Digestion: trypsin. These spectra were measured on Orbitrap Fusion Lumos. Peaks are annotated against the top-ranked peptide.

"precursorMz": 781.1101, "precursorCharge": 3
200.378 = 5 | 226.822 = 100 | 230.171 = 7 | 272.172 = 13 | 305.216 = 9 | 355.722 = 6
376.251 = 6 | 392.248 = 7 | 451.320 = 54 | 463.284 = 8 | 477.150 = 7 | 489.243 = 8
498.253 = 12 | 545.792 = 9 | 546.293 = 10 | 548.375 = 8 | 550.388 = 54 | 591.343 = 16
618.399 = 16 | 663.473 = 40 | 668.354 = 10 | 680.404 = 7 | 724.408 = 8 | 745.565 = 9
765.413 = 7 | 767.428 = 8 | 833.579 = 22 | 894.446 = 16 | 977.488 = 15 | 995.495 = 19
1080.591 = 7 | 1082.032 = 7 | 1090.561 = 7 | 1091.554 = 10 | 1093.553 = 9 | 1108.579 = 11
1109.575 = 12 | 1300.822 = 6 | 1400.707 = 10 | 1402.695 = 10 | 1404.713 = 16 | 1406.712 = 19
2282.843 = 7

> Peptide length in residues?
It has 17 residues.

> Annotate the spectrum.
451.320	y1
550.388	y2
663.473	y3
833.579	y5
392.248	b1
463.284	b2
591.343	b3
765.413	b5
894.446	b6
995.495	b7
1108.579	b8
977.488	b7-H2O
1090.561	b8-H2O
1091.554	b8-NH3
1080.591	a8
305.216	whole tag
1109.575	b8 isotope

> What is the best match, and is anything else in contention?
{"(+304.21)-SAQSSETIANNTGILVK(+304.21)": 0.99}